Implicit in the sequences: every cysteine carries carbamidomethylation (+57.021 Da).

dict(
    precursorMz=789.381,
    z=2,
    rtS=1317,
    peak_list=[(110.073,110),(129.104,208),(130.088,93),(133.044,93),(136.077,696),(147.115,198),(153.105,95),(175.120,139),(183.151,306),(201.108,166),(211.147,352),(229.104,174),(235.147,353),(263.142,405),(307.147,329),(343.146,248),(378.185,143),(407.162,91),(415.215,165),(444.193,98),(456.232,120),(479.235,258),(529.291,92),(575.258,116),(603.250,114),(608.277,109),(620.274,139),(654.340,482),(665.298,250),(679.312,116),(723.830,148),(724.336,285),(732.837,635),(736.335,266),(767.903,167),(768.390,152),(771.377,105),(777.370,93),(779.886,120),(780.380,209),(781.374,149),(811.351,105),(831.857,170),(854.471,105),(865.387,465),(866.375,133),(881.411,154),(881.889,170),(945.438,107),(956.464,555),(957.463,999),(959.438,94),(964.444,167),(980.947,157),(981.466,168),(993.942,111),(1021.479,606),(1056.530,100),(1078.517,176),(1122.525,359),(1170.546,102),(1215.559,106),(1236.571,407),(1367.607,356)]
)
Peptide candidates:
1. LPMNTGVEAGETACK, 0.99
Mods: only the fixed ones; Chemical formula: C64H108N18O24S2; Calculated mass: 1576.7225 Da; Backbone bonds with an ion: 14 of 14; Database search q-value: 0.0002; Taxon: Homo sapiens; Measured neutral mass: 1576.747 Da; Stretches of unproven order: none
Fragment assignments:
  147.115 y(1)
  307.147 y(2)
  378.185 y(3)
  479.235 y(4)
  608.277 y(5)
  665.298 y(6)
  736.335 y(7)
  865.387 y(8)
  964.444 y(9)
  1021.479 y(10)
  1122.525 y(11)
  1236.571 y(12)
  1367.607 y(13)
  732.837 y(14)++
  211.147 b(2)
  456.232 b(4)
  129.104 y(1)-H2O
  130.088 y(1)-NH3
  723.830 y(14)-H2O++
  183.151 a(2)
  780.380 precursor-H2O++
  343.146 internal PMN
  133.044 imm C(cam)

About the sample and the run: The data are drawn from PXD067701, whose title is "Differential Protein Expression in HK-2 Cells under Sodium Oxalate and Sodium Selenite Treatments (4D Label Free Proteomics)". Source organism: Homo sapiens. For digestion, trypsin was used. Setup: Q Exactive, HCD.